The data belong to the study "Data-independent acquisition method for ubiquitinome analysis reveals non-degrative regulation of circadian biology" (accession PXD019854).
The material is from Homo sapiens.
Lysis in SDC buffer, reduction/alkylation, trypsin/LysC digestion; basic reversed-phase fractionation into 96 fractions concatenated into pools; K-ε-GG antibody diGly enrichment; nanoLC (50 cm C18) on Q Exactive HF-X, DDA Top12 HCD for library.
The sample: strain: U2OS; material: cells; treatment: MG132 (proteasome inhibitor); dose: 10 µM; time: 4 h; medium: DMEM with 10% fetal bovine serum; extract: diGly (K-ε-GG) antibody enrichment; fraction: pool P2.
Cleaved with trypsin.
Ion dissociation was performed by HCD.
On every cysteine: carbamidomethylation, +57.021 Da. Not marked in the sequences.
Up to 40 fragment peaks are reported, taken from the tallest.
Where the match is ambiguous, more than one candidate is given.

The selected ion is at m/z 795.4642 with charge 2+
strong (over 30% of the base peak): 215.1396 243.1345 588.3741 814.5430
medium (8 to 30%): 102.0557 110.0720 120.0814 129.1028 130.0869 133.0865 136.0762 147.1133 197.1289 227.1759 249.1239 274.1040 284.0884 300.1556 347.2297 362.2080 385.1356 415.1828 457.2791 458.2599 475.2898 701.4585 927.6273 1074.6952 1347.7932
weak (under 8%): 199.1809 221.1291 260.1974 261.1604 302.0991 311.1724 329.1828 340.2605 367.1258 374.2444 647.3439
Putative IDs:
1. LEGDTFLLLIQSLK: secure
Modifications: none | Precursor mass error: +3.9 ppm | Explained intensity: 88% | Organism: Homo sapiens | Neutral mass: 1588.914 Da
Interpreted peaks:
m/z 215.1396: a2
m/z 243.1345: b2
m/z 588.3741: y5
m/z 814.5430: y7
m/z 701.4585: y6
m/z 475.2898: y4
m/z 927.6273: y8
m/z 120.0814: F immonium
m/z 347.2297: y3
m/z 147.1133: y1
m/z 227.1759: internal LL
m/z 457.2791: y4-18
m/z 274.1040: internal GDT
m/z 1074.6952: y9
m/z 129.1028: y1-18
m/z 458.2599: y4-17
m/z 249.1239: internal TF
m/z 362.2080: internal TFL
m/z 1347.7932: y12
m/z 300.1556: b3
m/z 102.0557: E immonium
m/z 415.1828: b4
m/z 284.0884: internal EGD-18
m/z 130.0869: y1-17
m/z 302.0991: internal EGD
m/z 340.2605: internal LLL
m/z 260.1974: y2
m/z 261.1604: internal FL
m/z 199.1809: internal LL-28
m/z 374.2444: internal FLL
m/z 221.1291: internal TF-28
m/z 311.1724: internal IQS-18
m/z 329.1828: internal IQS